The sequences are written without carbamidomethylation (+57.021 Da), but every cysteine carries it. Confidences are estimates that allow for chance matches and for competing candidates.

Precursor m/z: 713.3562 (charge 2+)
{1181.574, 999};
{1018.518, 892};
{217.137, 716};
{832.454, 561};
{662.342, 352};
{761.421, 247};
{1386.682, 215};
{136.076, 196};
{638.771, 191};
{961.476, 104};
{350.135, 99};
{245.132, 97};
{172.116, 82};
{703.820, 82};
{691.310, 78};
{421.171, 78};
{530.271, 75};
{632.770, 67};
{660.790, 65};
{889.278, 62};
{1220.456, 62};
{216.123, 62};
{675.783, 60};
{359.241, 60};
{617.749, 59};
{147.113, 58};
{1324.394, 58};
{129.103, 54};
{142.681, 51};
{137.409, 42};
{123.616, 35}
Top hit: MIYGEAVSTDAIR (prob. 75%); else MLYGEAVSTDAIR (prob. 25%)
Mass alone cannot separate the I and L versions.
Measured neutral mass: 1424.698 Da
Matched peaks, assuming the first: 1181.574 = y11, 1018.518 = y10, 217.137 = a2, 832.454 = y8, 662.342 = y6, 761.421 = y7, 136.076 = imm Y, 350.135 = int. YGE, 245.132 = b2, 421.171 = int. YGEA, 359.241 = y3

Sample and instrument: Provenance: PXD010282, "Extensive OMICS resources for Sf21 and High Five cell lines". The study covers Spodoptera frugiperda and Trichoplusia ni. Sample conditions: strain: High Five; material: cells; extract: tryptic peptides, high pH reversed-phase prefractionated; method: MaxQuant Andromeda peak list, HCD FTMS. Proteolysis: trypsin. The peak lists were processed by MaxQuant, which moves fragments of known charge to their 1+ m/z.